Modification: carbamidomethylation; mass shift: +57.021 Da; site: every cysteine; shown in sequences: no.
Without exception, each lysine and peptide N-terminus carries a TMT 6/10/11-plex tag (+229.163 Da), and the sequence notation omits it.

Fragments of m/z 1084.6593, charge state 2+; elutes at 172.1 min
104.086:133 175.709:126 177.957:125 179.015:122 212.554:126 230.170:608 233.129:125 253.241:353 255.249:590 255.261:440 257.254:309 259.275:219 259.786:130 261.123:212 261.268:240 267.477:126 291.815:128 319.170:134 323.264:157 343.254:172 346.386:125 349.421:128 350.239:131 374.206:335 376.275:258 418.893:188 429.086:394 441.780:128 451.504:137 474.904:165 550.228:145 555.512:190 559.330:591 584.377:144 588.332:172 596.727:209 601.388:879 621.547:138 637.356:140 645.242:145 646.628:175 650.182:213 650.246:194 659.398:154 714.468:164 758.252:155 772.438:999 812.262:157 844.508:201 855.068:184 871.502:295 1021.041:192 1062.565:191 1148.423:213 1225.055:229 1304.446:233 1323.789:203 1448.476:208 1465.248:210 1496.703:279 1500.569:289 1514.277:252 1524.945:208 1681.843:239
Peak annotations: 376.275 y1, 601.388 y3, 714.468 y4, 343.254 b1, 559.330 b3, 772.438 b6, 871.502 b7, 374.206 int(PYL), 230.170 whole tag
Match: ITDVGGVPYLIPLPQK [fairly confident]
Modified residues: only the fixed ones | Cleavages seen: 7 of 15 | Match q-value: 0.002 | Protein match: Chromosome 11 open reading frame 54 (A0A3Q2CDL4) | Species: Cyprinodon variegatus | Observed mass: 2167.304 Da | Residues the ladder does not order: T2-D3, V4-G6, P8-P12, P14-Q15

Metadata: Source species: Cyprinodon variegatus. Experimental condition: run type: fraction series; material: liver; sex: male; TMT mix: 5 ethinyl estradiol 100 ng/L pools and 5 solvent control (DMSO) pools; time: 7 days exposure. Proteins were digested with trypsin. Instrument used: LTQ Orbitrap Elite.